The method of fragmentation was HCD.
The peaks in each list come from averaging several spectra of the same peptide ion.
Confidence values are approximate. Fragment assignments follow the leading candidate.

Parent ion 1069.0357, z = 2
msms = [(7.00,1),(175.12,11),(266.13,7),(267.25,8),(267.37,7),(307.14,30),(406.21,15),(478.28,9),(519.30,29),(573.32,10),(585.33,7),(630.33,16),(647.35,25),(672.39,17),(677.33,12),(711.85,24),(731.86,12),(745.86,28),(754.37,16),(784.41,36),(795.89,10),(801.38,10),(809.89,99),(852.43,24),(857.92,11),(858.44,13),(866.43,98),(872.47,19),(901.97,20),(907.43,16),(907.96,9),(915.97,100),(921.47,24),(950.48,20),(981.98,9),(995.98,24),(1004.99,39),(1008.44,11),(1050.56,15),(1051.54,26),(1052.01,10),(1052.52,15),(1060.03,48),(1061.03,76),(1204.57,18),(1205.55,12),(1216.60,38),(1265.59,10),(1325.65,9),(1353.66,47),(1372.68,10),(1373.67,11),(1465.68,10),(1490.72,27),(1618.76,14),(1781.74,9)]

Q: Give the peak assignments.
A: y2 +C(+57.02)K 307.14; y3 +V 406.21; y4 +L 519.30; y5 +Q 647.35; y6 +H 784.41; y7 +H 921.47; y12 1465.68; b5 573.32; b6 +V 672.39; b8 +AE 872.47; b11 +NTE 1216.60; b12 +H 1353.66; b12^2 677.33; b13 +H 1490.72; b13^2 745.86; b14 +Q 1618.76; b14^2 809.89; b15^2 +L 866.43; b16^2 +V 915.97; b17^2 +C(+57.02) 995.98; y5-NH3 630.33; y17-H2O^2 981.98; b14-NH3^2 801.38; b15-NH3^2 857.92; a12 1325.65; parent-H2O^2 1060.03; int HQ 266.13; int HQLV 478.28

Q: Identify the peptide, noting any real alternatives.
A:
1. RMSVVVAENTEHHQLVC(+57.02)K (99%)

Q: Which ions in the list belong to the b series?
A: b5, b6, b8, b11, b12, b13, b14, b15, b16 and b17.

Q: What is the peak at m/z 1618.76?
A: The identity of the m/z 1618.76 peak is b14: the first 14 residues (RMSVVVAENTEHHQ), charge 1+.

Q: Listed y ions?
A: y2, y3, y4, y5, y6, y7 and y12.

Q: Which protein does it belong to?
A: Magnesium-transporting ATPase, P-type 1 (mgtA, P0ABB8), residues 451 to 468.